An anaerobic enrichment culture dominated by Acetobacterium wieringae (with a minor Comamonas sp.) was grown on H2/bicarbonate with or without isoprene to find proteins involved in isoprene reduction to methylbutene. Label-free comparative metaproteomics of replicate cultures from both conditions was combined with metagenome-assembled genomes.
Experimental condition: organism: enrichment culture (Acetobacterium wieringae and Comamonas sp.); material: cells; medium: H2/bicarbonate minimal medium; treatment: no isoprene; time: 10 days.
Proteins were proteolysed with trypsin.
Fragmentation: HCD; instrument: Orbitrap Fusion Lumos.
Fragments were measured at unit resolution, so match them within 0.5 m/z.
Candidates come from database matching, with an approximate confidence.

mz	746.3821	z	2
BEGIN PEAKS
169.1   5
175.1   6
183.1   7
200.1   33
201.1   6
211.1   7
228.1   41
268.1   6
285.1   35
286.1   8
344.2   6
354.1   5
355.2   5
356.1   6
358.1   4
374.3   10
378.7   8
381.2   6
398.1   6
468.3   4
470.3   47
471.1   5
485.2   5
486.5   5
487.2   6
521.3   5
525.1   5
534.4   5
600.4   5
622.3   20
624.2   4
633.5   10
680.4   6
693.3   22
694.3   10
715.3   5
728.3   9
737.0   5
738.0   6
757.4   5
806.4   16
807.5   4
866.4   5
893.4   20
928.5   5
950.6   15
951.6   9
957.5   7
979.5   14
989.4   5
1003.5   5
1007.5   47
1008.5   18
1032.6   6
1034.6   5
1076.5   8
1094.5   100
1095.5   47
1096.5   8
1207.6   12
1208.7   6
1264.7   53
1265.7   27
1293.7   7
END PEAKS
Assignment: NLGLSGGSLATSMQR (prob. 99%)
Formula: C60H106N20O22S
Error: -1.0 ppm
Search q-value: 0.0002
Neutral mass: 1490.750 Da
Stretches of unproven order: N1-L2, S12-Q14
Peaks accounted for:
- y1, 175.1
- a2, 200.1
- b2-NH3, 211.1
- b2, 228.1
- b3-NH3, 268.1
- b3, 285.1
- b4-NH3, 381.2
- b4, 398.1
- b5-NH3, 468.3
- b5, 485.2
- y4, 521.3
- y5, 622.3
- y6, 693.3
- y6+i, 694.3
- y7, 806.4
- y7+i, 807.5
- y8, 893.4
- y9, 950.6
- y9+i, 951.6
- y10-H2O, 989.4
- y10, 1007.5
- y10+i, 1008.5
- y11-H2O, 1076.5
- y11, 1094.5
- y11+i, 1095.5
- y12, 1207.6
- y12+i, 1208.7
- y13, 1264.7
- y13+i, 1265.7